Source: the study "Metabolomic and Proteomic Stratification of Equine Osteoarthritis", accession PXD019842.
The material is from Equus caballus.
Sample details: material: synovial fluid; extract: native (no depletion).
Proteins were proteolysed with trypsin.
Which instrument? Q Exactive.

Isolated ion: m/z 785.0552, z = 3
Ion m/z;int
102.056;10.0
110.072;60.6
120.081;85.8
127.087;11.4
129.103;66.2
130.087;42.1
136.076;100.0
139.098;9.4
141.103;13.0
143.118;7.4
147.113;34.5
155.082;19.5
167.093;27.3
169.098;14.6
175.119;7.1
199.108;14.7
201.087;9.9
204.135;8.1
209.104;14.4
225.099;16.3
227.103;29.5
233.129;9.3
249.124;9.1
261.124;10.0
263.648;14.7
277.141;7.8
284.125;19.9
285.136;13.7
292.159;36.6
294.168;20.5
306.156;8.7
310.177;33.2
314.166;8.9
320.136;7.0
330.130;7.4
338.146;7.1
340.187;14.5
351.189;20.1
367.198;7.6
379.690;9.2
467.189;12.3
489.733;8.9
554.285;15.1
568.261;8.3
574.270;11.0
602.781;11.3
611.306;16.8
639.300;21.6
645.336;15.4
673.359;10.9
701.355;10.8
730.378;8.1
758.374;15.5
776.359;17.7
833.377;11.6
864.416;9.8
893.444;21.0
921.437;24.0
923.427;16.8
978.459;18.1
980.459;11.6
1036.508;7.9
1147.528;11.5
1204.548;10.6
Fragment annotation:
mz,ion
147.113,y(1) +K
310.177,y(2) +Y
568.261,y(4) +EE
639.300,y(5) +A
776.359,y(6) +H
923.427,y(7) +F
1036.508,y(8) +L
351.189,b(2) +[Carbamidomethyl]-RH
611.306,b(4) +PY
306.156,b(4)^2+
758.374,b(5) +F
379.690,b(5)^2+
921.437,b(6) +Y
978.459,b(7) +G
489.733,b(7)^2+
1204.548,b(9) +PE
602.781,b(9)^2+
893.444,b(14)^2+
129.103,y(1)-18
130.087,y(1)-17
167.093,b(2)-18^2+
730.378,a(5)
127.087,GP-28 internal
155.082,GP internal
199.108,PE-28 internal
201.087,AE internal
209.104,HA internal
227.103,PE internal
233.129,PY-28 internal
261.124,PY internal
284.125,GPE internal
285.136,FH internal
320.136,HAE-18 internal
330.130,AEE internal
338.146,HAE internal
340.187,PEL internal
467.189,HAEE internal
102.056,imm. E
110.072,imm. H
120.081,imm. F
136.076,imm. Y
Peptide candidates:
1. [Carbamidomethyl]-RHPYFYGPELLFHAEEYK, probability 40%
2. RH[Carbamidomethyl]PYFYGPELLFHAEEYK, probability 30%
Same sequence; the site is what is uncertain.
Precursor neutral mass: 2352.144 Da